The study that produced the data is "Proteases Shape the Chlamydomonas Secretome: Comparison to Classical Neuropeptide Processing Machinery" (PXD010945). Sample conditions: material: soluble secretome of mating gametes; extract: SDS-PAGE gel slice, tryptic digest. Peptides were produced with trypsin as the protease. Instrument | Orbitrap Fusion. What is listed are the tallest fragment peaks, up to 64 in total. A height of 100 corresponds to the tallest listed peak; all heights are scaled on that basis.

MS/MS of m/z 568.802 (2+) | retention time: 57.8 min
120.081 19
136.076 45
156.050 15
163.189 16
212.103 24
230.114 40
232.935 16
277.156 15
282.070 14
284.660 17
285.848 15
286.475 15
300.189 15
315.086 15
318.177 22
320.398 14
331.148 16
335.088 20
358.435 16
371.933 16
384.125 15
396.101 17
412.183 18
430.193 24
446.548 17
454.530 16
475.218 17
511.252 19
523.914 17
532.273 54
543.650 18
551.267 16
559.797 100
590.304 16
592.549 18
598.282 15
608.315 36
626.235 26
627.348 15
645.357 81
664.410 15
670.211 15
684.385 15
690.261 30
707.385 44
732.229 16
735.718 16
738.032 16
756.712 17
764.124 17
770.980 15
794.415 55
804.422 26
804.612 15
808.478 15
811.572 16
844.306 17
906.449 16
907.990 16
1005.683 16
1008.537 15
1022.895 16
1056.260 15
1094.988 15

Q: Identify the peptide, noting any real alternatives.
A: QTYVIDVNGK
P(correct): 98%
Not ruled out: nothing close

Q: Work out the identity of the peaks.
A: [(136.076, "immonium Y"), (212.103, "b2-18"), (230.114, "b2"), (318.177, "y3"), (475.218, "b4-17"), (532.273, "y5"), (559.797, "prec-18^2"), (627.348, "y6-18"), (645.357, "y6"), (1008.537, "y9")]

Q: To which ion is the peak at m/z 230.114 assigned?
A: m/z 230.114, ion b2, the first 2 residues (QT), charge 1+.

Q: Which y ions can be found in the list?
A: y3, y5, y6 and y9.

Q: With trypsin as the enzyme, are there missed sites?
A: No, none.

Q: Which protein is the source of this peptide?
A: thioredoxin-dependent peroxiredoxin (CHLRE_10g422300v5, A8ICK6), residues 158 to 167.